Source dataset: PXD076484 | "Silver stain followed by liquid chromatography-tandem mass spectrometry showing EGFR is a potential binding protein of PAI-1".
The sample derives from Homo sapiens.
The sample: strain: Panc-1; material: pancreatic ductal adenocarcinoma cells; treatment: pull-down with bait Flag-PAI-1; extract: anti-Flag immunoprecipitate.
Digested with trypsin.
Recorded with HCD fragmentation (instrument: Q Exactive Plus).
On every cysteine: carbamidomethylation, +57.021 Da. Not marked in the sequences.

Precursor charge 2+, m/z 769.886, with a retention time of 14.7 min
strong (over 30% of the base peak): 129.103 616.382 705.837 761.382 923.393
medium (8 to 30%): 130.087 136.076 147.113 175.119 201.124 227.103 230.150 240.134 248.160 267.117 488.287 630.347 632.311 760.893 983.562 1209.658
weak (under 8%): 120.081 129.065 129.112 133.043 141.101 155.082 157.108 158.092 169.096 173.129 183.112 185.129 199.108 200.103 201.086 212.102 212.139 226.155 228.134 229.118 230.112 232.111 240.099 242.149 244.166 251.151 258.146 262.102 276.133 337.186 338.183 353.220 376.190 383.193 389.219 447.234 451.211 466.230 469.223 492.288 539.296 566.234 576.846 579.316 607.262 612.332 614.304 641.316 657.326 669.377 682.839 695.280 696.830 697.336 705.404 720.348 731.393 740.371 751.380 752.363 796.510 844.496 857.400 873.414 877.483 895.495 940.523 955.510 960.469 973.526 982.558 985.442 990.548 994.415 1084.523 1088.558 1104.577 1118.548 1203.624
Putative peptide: MYRDELDALREK
P(correct): 0.99
Modified residues: none
Formula: C65H107N19O22S
Theoretical neutral mass: 1537.7559 Da
Bond coverage: 8 of 11
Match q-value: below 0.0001
Protein: Girdin (CCDC88A, Q3V6T2)
Stretches of unproven order: M1-R3, L9-R10
Identified fragments:
m/z 147.113: y1
m/z 616.382: y5
m/z 731.393: y6
m/z 844.496: y7
m/z 973.526: y8
m/z 1088.558: y9
m/z 451.211: b3
m/z 566.234: b4
m/z 695.280: b5
m/z 923.393: b7
m/z 994.415: b8
m/z 632.311: b10++
m/z 696.830: b11++
m/z 129.103: y1-H2O
m/z 130.087: y1-NH3
m/z 258.146: y2-H2O
m/z 955.510: y8-H2O
m/z 267.117: a2
m/z 761.382: prec-NH3++
m/z 129.112: Imm-R
m/z 136.076: Imm-Y
m/z 697.336: b11++ 13C